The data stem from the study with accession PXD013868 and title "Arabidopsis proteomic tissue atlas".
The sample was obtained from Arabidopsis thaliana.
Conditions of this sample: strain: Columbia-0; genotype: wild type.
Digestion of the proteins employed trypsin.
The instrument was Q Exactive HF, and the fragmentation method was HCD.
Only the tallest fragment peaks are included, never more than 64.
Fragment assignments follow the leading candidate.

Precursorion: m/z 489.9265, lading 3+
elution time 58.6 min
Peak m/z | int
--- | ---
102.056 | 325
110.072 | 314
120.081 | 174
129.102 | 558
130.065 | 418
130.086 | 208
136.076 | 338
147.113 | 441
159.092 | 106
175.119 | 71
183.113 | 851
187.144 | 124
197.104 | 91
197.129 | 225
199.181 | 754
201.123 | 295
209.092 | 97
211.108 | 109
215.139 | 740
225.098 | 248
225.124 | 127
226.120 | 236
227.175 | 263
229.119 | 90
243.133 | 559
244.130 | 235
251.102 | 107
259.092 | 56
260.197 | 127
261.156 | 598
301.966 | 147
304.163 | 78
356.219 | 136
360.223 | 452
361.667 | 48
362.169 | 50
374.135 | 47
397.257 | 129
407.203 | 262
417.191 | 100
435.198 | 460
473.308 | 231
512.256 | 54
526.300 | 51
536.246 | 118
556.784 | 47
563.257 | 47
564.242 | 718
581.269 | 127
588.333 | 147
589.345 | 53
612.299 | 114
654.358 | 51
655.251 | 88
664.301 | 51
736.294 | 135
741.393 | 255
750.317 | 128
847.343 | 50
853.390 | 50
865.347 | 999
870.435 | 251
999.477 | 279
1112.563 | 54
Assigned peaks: 199.181 -> a2; 129.102 -> y1-H2O; 147.113 -> y1; 102.056 -> imm. E; 110.072 -> imm. H; 999.477 -> y8; 227.175 -> b2; 741.393 -> y6; 870.435 -> y7; 130.086 -> y1-NH3; 356.219 -> b3; 397.257 -> y3; 260.197 -> y2; 612.299 -> y10-H2O(2+); 1112.563 -> y9; 654.358 -> y5; 526.300 -> y4; 556.784 -> y9(2+)
Best candidate: ILELEESQEHLK (secure, 99%)
Elemental formula: C64H106N16O23
Precursor mass error: -2.7 ppm
Intensity explained: 29%
Stretches of unproven order: none